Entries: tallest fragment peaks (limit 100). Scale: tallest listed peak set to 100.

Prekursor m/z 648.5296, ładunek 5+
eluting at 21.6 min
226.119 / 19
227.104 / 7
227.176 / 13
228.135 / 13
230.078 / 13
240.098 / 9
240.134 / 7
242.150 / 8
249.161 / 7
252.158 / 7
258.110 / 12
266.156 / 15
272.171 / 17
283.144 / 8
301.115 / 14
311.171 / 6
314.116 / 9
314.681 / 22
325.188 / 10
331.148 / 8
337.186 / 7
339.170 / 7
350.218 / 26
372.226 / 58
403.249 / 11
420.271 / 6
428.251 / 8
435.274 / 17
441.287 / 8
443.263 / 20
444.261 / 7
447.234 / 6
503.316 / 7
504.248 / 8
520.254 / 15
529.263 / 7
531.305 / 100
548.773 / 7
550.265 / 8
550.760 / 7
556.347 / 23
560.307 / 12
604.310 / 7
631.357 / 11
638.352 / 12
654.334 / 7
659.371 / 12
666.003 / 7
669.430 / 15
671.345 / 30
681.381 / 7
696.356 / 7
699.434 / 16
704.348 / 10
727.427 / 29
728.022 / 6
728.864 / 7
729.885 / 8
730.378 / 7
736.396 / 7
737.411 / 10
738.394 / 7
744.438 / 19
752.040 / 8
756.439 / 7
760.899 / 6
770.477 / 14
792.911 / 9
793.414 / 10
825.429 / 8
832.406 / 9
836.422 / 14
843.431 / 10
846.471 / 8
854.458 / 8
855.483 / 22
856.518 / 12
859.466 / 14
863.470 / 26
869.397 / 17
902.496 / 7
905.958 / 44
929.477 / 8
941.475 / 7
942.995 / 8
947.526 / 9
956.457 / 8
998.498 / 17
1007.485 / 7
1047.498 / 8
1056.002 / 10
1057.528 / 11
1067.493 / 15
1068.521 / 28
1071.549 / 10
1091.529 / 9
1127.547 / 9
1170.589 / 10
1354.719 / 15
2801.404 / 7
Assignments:
- 531.305: b4
- 905.958: y16++
- 671.345: y12++
- 727.427: b6
- 855.483: b7
- 314.681: b5++
- 226.119: GAP internal
- 744.438: y7
- 998.498: y19++
- 699.434: a6
- 266.156: b4++
- 859.466: y8
- 301.115: ADGG internal
- 228.135: VAG internal
- 230.078: DGG internal
- 258.110: AAD internal
- 631.357: y6
- 403.249: b3
- 704.348: y20+++
- 325.188: VQP internal
- 1056.002: y20++
- 1071.549: y10
- 793.414: y14++ isotope
- 832.406: b23+++
- 1091.529: y21++
- 792.911: y14++
- 428.251: b7++
- 1047.498: y20-NH3++
- 604.310: y16+++
- 728.864: y13++
- 941.475: y17++
- 666.003: y19+++
- 728.022: y21+++
Match: FRVQPVQMAADGGAPEKDNRPDDIVAGQTR 99%
Elemental formula: C136H220N44O46S
Calculated monoisotopic mass: 3237.5949 Da
From protein: Putative Type IV pili biogenesis protein PilQ (NITMOv2_1246, A0A0K2G9X9)
Neutral mass: 3237.612 Da

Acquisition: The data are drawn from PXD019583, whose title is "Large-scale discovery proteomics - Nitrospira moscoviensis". In terms of species, the sample is from Nitrospira moscoviensis. Proteins were proteolysed with trypsin. What were the spectra measured on? Q Exactive.